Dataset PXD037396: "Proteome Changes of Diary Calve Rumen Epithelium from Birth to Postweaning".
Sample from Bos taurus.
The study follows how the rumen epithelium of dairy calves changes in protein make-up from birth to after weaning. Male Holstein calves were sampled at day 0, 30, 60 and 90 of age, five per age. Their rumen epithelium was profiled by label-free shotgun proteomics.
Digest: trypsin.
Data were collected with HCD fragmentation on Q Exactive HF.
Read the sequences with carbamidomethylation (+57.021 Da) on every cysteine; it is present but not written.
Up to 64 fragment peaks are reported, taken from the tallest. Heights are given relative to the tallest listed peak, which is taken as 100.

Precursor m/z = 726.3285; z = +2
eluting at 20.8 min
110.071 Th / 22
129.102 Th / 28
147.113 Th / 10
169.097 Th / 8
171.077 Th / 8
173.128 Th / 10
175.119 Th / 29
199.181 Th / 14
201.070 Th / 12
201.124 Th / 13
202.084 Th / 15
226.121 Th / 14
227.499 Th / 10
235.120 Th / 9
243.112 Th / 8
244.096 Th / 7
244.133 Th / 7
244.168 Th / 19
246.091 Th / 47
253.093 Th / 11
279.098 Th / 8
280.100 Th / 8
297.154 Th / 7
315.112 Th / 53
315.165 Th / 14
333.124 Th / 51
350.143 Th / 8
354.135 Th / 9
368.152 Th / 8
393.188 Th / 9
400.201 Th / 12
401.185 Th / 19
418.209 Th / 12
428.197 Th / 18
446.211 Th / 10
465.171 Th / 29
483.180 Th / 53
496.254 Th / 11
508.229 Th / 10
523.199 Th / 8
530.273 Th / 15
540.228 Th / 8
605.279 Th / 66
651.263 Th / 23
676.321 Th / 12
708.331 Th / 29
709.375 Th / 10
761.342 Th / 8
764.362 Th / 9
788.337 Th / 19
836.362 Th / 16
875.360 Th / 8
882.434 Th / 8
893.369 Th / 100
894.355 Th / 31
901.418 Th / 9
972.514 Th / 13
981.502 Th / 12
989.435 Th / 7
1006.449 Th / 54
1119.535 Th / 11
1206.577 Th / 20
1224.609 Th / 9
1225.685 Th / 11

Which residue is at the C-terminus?
Residue: serine (S).

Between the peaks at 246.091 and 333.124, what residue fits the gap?
That is a gap of 87.033, so it matches serine (S) (residue mass 87.032).

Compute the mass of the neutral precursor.
Applying (m/z − 1.00728) × 2 yields 1450.642 Da.

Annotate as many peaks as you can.
y2 at 243.11 | y4 at 508.23 | y5 at 605.28 | y6 at 676.32 | y7 at 836.36 | y8 at 893.37 | y9 at 1006.45 | y10 at 1119.54 | y11 at 1206.58 | b2 at 246.09 | b3 at 333.12 | b4 at 446.21 | y3-NH3 at 354.14 | y8-H2O at 875.36 | y9-NH3 at 989.44 | b3-H2O at 315.11 | b4-H2O at 428.20 | internal AP at 169.10 | internal SL-CO at 173.13 | internal SL at 201.12 | internal NS at 202.08 | internal PH at 235.12 | imm. H at 110.07

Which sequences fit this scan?
1. MNSLLGCAPHQHS [99%]

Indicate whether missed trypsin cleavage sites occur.
Missed cleavages: none.

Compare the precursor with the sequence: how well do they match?
Using the theoretical m/z of 726.3296, one obtains an error of -1.4 ppm.

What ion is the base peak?
m/z 893.369 is due to y8, that is, the last 8 residues (GCAPHQHS), charge 1+.

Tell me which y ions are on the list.
y2, y4, y5, y6, y7, y8, y9, y10 and y11.